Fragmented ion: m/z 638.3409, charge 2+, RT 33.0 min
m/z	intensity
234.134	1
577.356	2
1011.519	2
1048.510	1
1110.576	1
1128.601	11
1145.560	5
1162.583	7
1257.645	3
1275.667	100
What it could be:
* IPTEEERRVF (confidence 90%)
Theoretical neutral mass: 1274.6619 Da
Mass error: +4.2 ppm
Share of listed intensity explained: 88%
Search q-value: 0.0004
Source protein: OCIA domain-containing protein 1 (OCIAD1, Q9NX40)
Location: 26-35
Measured neutral mass: 1274.667 Da
Residues the ladder does not order: P2-E6
Peak assignments: 577.356 y4 | 1011.519 b8 | 1048.510 y8-NH3 | 1110.576 b9 | 1145.560 y9-NH3 | 1162.583 y9 | 1275.667 precursor

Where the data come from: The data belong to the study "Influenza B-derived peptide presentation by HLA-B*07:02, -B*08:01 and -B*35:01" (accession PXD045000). The material is from Homo sapiens. Sample details: strain: C1R.B*35:01; material: B-lymphoblastoid cells; genotype: transfected with HLA-B*35:01; treatment: uninfected; extract: HLA class I peptides immunopurified with W6/32 antibody; fraction: pool 5. The experiment did not involve protease digestion of the sample. Instrument of acquisition: Q Exactive.